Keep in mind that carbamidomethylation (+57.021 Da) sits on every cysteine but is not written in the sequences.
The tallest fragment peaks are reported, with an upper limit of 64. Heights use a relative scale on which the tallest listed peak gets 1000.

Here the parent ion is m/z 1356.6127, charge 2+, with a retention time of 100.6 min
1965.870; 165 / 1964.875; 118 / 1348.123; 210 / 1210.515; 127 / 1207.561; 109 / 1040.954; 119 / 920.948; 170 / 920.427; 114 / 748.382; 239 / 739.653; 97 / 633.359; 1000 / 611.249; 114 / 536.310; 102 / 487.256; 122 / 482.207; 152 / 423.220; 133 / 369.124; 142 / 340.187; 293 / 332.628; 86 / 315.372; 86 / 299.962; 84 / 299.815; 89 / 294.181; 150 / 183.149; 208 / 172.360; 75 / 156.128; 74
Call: CQ[-17.0265]PIEFDATGNRDYAKDDPLEFK, probability 35%
Annotated peaks: y2 (294.18); internal PIE (340.19); b3 (369.12); y3 (423.22); b4 (482.21); internal PIEF (487.26); y4 (536.31); b5 (611.25); y5 (633.36); y6 (748.38); prec-NH3^2 (1348.12); b17 (1964.88); b17 13C (1965.87)

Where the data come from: Taxonomy: Homo sapiens. Sample details: material: retinal pigment epithelium, organelle-enriched fraction; clinical group: early AMD (Minnesota Grading System stage 2). Protein digestion was performed with trypsin. For these measurements the instrument was Orbitrap Fusion Lumos.